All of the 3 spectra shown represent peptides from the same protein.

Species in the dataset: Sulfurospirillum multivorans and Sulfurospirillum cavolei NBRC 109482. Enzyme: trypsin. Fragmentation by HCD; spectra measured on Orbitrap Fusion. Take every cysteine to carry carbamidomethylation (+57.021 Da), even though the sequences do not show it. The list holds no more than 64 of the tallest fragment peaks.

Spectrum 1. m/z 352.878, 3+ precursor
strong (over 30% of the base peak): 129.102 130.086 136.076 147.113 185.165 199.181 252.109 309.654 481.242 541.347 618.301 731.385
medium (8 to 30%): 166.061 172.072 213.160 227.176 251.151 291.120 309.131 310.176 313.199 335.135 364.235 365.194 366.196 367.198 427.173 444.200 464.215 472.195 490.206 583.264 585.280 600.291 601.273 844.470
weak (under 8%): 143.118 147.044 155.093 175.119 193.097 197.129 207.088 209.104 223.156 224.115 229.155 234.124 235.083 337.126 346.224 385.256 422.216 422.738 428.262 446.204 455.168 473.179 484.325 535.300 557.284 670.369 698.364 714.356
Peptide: VILIHNGYK
Certainty: 0.99
Other candidates: none in contention
Matched peaks: y1-18 (129.102); y1-17 (130.086); immonium Y (136.076); y1 (147.113); int NG (172.072); a2 (185.165); int IL-28 (199.181); b2 (213.160); int IH-28 (223.156); int HN-28 (224.115); int IL (227.176); int IH (251.151); int HN (252.109); int HNG (309.131); y5(2+) (309.654); y2 (310.176); int NGY (335.135); int LIH (364.235); int IHN (365.194); y6(2+) (366.196); y3 (367.198); int IHNG (422.216); y7(2+) (422.738); y4-17 (464.215); int HNGY (472.195); y4 (481.242); y5-17 (601.273); y5 (618.301); y6-17 (714.356); y6 (731.385); y7 (844.470)

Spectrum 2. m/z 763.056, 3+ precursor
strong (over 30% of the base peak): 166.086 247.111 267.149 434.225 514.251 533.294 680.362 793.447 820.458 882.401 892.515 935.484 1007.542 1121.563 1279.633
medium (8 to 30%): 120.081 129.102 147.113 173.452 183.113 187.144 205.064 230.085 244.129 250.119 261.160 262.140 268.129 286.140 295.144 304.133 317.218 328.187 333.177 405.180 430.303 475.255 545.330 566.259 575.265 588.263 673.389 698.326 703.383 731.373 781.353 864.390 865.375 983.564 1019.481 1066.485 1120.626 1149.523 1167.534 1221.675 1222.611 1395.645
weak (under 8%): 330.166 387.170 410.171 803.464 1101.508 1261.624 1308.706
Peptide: FFDKNETPSTIDVIFVTADK
Certainty: 0.99
Other candidates: none in contention
Matched peaks: immonium F (120.081); y1-18 (129.102); y1 (147.113); y2-18 (244.129); int IF (261.160); y2 (262.140); y5(2+) (267.149); int TPS-18 (268.129); int TPS (286.140); b2 (295.144); int IDV (328.187); int TID (330.166); y3 (333.177); b3 (410.171); y4 (434.225); int DVIF (475.255); int PSTID (514.251); y5 (533.294); b10-18(2+) (575.265); y6 (680.362); b12(2+) (698.326); y13(2+) (703.383); b6 (781.353); y7 (793.447); b7-18 (864.390); b7-17 (865.375); b7 (882.401); y8 (892.515); y9 (1007.542); b9 (1066.485); y10 (1120.626); b10-18 (1149.523); b10 (1167.534); y11 (1221.675); y12 (1308.706); b12 (1395.645)
Further peaks fit a co-eluting peptide: VM[Oxidation]GTWDFGADLGLK, 2+, precursor 763.37. Ions: b2 (247.111); b3 (304.133); y3 (317.218); b4 (405.180); y4 (430.303); y5 (545.330); y7 (673.389); y8 (820.458); y9 (935.484); y10 (1121.563); y11 (1222.611); y12 (1279.633)

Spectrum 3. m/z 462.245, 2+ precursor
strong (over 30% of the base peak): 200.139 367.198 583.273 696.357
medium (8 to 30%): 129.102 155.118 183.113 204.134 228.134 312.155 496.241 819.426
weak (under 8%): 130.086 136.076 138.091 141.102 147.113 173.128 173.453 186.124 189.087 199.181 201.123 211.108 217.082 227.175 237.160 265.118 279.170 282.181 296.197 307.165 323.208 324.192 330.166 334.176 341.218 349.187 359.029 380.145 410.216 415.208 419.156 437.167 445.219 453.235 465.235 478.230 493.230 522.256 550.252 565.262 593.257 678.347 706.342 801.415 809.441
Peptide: NLLSEYGK
Certainty: 0.99
Other candidates: none in contention
Matched peaks: y1-18 (129.102); y1-17 (130.086); immonium Y (136.076); y1 (147.113); int LS-28 (173.128); int LS-18 (183.113); y2-18 (186.124); int SE-28 (189.087); int LL-28 (199.181); a2 (200.139); int LS (201.123); y2 (204.134); b2-17 (211.108); int SE (217.082); int LL (227.175); b2 (228.134); int LSE-18 (312.155); b3-18 (323.208); b3-17 (324.192); int LSE (330.166); b3 (341.218); y3-18 (349.187); y3 (367.198); int SEY (380.145); int SEYG (437.167); y4-18 (478.230); int LSEY (493.230); y4 (496.241); y5-18 (565.262); y5 (583.273); y6-18 (678.347); y6 (696.357); y7 (809.441)

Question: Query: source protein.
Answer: ATP synthase gamma chain (atpG, A0AA86DZ01, Sulfurospirillum multivorans).

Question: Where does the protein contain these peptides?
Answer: FFDKNETPSTIDVIFVTADK (72-91), NLLSEYGK (107-114), VILIHNGYK (174-182).

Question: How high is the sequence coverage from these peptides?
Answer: Residue count: 37 covered of 294 total (13%).